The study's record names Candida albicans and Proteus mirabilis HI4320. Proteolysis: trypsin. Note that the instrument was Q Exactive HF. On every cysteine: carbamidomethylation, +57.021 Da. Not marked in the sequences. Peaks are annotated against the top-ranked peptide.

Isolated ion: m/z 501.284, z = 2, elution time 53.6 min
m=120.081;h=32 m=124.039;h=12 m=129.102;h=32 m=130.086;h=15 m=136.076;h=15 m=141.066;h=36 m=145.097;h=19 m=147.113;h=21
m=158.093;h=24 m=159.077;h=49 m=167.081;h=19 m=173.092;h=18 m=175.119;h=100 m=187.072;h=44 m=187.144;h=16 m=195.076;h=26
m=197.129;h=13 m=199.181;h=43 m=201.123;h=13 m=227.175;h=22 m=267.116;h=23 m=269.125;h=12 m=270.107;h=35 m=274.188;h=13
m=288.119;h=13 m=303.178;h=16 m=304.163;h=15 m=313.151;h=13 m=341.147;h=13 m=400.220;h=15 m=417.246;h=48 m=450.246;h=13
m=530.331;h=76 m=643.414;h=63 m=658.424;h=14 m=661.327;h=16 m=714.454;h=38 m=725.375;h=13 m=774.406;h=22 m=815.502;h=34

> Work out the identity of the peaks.
ion	m/z
int TA-CO	145.097
y1-NH3+	158.093
a2+	159.077
int TA	173.092
y1+	175.119
b2+	187.072
int LL-CO	199.181
int LL	227.175
b3-H2O+	270.107
b3+	288.119
y2+	304.163
b4-H2O+	341.147
y3-NH3+	400.220
y3+	417.246
y4+	530.331
y5+	643.414
y6+	714.454
y7+	815.502

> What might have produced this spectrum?
- GETALLLER (0.99)

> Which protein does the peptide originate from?
Bifunctional protein PutA (putA, B4EYK1, Proteus mirabilis), residues 1290 to 1298.

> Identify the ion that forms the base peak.
That peak, m/z 175.119, is y1+: the last residue (R), charge 1+.

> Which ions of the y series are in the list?
y1, y2, y3, y4, y5, y6 and y7.

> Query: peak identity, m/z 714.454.
Identity of m/z 714.454: y6+ - the last 6 residues (ALLLER), charge 1+.